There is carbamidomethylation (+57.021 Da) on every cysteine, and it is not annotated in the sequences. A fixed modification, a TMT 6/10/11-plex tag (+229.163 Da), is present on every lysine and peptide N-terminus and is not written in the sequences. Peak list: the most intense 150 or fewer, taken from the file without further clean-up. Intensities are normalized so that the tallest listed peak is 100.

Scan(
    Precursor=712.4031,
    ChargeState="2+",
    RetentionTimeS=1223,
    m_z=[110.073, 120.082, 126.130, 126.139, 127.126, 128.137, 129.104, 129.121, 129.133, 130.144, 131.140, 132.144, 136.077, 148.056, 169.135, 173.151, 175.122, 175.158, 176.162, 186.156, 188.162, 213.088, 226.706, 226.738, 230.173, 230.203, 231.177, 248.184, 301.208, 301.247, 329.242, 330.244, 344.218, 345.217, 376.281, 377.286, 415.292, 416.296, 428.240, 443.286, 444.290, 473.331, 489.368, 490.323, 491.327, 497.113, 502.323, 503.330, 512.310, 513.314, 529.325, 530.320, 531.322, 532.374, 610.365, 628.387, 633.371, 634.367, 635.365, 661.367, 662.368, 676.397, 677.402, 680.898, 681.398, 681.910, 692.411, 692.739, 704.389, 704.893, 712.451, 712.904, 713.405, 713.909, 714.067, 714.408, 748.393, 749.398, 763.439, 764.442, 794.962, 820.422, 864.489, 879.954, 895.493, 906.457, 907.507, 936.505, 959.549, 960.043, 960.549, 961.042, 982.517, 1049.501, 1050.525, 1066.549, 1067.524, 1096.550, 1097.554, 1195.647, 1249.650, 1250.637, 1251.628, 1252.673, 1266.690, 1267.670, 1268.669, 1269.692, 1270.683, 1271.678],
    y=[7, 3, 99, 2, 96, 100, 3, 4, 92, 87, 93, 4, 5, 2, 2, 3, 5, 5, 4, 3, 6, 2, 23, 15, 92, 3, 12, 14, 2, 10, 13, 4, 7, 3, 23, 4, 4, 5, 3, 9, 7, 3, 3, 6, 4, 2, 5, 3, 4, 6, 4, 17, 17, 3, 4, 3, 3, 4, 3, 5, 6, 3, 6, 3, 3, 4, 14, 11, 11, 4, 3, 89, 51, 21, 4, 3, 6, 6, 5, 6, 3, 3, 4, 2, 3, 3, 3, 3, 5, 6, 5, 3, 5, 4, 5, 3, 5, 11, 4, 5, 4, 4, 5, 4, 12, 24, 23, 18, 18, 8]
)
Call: VNSMSWNK, almost certain, 99%
Mods: only the fixed ones; Mass error: +15.5 ppm; Share of listed intensity explained: 56%; Bond coverage: 7 of 7; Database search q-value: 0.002; Neutral mass: 1422.792 Da; Order taken from the database: none
Interpreted peaks:
128.137: tag reporter
126.130: tag reporter
127.126: tag reporter
131.140: tag reporter
230.173: intact tag
129.133: tag reporter
130.144: tag reporter
376.281: y1+
530.320: b3+
329.242: b1+
231.177: intact tag isotope
301.247: a1+
443.286: b2+
490.323: y2+
748.393: b5+
763.439: y4+
661.367: b4+
502.323: a3+
415.292: a2+
132.144: tag reporter isotope
491.327: y2+ isotope
377.286: y1+ isotope
512.310: b3-H2O+
330.244: b1+ isotope
633.371: a4+
503.330: a3+ isotope

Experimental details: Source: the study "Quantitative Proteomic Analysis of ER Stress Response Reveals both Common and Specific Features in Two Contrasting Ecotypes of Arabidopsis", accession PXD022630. Taxonomy: Arabidopsis thaliana. Conditions of this sample: material: whole seedlings. Enzyme used for proteolysis: trypsin. Spectra were recorded on Q Exactive using HCD fragmentation.